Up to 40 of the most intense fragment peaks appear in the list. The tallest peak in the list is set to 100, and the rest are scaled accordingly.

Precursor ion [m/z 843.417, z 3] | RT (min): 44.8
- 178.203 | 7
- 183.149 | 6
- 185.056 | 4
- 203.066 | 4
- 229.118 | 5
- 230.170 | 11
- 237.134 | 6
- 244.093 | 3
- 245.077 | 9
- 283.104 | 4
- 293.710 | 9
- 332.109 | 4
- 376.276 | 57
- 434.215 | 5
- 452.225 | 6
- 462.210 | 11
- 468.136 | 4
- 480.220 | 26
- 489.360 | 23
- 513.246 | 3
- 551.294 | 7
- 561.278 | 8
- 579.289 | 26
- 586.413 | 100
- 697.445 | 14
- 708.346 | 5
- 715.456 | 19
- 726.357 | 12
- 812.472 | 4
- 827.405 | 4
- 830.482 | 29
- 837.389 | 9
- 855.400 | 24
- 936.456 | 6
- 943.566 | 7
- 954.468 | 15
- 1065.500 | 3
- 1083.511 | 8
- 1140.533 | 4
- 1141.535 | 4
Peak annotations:
- 376.276: y1
- 489.360: y2
- 586.413: y3
- 293.710: y3²⁺
- 715.456: y4
- 830.482: y5
- 943.566: y6
- 244.093: b2
- 480.220: b4
- 579.289: b5
- 726.357: b6
- 855.400: b7
- 954.468: b8
- 1083.511: b9
- 1140.533: b10
- 697.445: y4-H2O
- 812.472: y5-H2O
- 462.210: b4-H2O
- 561.278: b5-H2O
- 708.346: b6-H2O
- 837.389: b7-H2O
- 936.456: b8-H2O
- 1065.500: b9-H2O
- 452.225: a4
- 551.294: a5
- 827.405: a7
- 185.056: int. SD-H2O
- 203.066: int. SD
- 229.118: int. EV
- 237.134: int. VH
- 245.077: int. DE
- 332.109: int. SDE
- 513.246: int. HVFE
- 230.170: intact tag
- 1141.535: b10 isotope
Interpretation: ENVHVFEVEGNSDELDEPIK(tmt)
Reliability: 0.99
Alternatives: none
Elemental formula: C107[13C]4H171N26[15N]O40 | Source protein: Threonine synthase-like 2 (Thnsl2, Q80W22) | Residues: 184-203 | Taxon: Mus musculus | Order not fixed by the main ion series: E1-N2, V3-H4, N11-E14

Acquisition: Sample origin: Mus musculus. Conditions of this sample: run type: fraction series; material: liver; genotype: Hlcs floxed; time: 24 h fasted; tmt mix: eGFP-injected control and iCre-injected Hlcs liver knockout; fraction: 2. Protease: trypsin. Setup: Orbitrap Fusion Lumos, HCD.